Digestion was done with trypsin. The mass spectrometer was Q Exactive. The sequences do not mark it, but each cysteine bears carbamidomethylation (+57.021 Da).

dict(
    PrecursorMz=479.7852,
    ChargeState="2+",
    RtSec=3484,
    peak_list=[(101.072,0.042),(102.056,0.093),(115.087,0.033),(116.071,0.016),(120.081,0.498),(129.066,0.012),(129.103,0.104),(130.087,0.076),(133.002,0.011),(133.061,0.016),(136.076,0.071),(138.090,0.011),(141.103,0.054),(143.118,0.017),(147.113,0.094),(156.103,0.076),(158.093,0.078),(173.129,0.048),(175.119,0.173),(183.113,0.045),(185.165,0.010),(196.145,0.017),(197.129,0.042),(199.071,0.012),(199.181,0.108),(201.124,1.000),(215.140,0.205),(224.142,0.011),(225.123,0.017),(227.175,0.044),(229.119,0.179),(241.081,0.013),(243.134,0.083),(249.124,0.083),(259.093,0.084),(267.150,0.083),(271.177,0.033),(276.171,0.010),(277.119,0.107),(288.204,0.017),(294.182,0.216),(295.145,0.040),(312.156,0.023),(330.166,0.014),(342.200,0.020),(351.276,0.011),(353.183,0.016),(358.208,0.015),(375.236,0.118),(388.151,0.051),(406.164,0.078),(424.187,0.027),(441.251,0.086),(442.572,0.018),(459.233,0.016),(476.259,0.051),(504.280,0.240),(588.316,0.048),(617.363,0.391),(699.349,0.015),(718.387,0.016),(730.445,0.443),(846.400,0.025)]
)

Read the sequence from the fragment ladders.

The precursor, m/z 479.7852 with charge state 2+, has neutral mass 957.556 Da.

With water plus a proton (19.018) as the starting point, the y ladder from the C-terminus reads:
y1 175.119: +156.101 = R
y2 288.204: +113.085 = L/I
y3 375.236: +87.032 = S
y4 504.280: +129.044 = E
y5 617.363: +113.083 = L/I
y6 730.445: +113.082 = L/I
From: last y ion; to: whole peptide (MH+); difference: 228.12 = maybe D + L/I, or E + V; order not shown

The b-ion series, read from the N-terminus, with a start of 1.007 (one proton):
b2 229.119: +228.112 = maybe D + L/I, or E + V, or M + P; order not shown
b3 342.200: +113.081 = L/I

So far the sequence reads {228.112}LLESLR, with masses in place of the unread parts. I and L are not distinguished.

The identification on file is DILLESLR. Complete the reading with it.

DI weighs 228.111, for the gap of 228.112.
The whole peptide comes to 957.549 Da, against 957.556 measured.

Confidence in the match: secure
Fragment annotation: 102.056: immonium E; 158.093: y1-NH3; 175.119: y1; 199.181: int(IL-CO); 201.124: a2; 215.140: int(LE-CO); 225.123: int(LE-H2O); 227.175: int(IL); 229.119: b2; 243.134: int(LE); 271.177: y2-NH3; 288.204: y2; 312.156: int(LES-H2O); 330.166: int(LES); 342.200: b3; 358.208: y3-NH3; 375.236: y3; 504.280: y4; 617.363: y5; 730.445: y6